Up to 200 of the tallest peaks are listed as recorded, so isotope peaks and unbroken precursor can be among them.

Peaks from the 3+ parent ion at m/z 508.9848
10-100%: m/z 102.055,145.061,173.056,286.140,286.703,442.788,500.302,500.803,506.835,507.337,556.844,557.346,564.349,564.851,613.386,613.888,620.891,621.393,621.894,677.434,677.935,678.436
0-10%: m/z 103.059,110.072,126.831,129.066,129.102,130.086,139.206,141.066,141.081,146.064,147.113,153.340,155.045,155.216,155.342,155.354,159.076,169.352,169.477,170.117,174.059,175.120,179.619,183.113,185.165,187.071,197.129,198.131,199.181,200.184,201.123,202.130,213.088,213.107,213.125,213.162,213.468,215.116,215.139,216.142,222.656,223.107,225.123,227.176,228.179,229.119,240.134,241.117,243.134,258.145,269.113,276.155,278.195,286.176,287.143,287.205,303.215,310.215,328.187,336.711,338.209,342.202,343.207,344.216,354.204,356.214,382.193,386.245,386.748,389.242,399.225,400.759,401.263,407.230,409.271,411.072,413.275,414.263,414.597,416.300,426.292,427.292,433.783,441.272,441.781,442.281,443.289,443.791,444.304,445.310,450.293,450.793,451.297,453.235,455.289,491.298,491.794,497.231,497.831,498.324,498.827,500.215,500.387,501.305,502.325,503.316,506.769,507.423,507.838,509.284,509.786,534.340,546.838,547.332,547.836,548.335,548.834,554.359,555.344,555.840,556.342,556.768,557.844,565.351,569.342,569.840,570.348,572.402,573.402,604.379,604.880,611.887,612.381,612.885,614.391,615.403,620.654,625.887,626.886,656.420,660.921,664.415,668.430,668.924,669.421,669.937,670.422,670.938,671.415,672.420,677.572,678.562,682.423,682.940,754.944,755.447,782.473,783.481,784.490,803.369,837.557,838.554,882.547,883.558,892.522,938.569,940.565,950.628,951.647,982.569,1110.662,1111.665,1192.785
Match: GEILRVIEILIEK
Posterior probability: 0.90
Alternatives: n/a
Mods: none | Calculated mass: 1523.9287 Da | Explained intensity: 5% | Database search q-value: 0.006 | Protein match: WD repeat-containing protein 7 (Wdr7, Q920I9) | Species: Mus musculus | Measured neutral mass: 1523.933 Da
Labelled peaks: 147.113 is y1 +K | 276.155 is y2 +E | 389.242 is y3 +I | 502.325 is y4 +L | 615.403 is y5 +I | 669.937 is y11 2+ | 187.071 is b2 +GE | 569.342 is b5 +ILR | 129.102 is y1-H2O | 130.086 is y1-NH3 | 258.145 is y2-H2O | 892.522 is b8-H2O | 159.076 is a2 | 102.055 is imm. E | 103.059 is imm. E M+1 | 570.348 is b5 M+1

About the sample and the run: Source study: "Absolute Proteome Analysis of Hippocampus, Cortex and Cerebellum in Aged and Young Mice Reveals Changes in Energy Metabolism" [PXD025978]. The sample analysed here came from Mus musculus. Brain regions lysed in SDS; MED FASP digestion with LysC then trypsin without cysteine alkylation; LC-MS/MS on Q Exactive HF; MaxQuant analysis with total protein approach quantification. Sample conditions: strain: C57BL/10J; extract: SDS lysate, MED FASP LysC and trypsin digest. Digestion: trypsin. Spectra were recorded on Q Exactive HF using HCD fragmentation.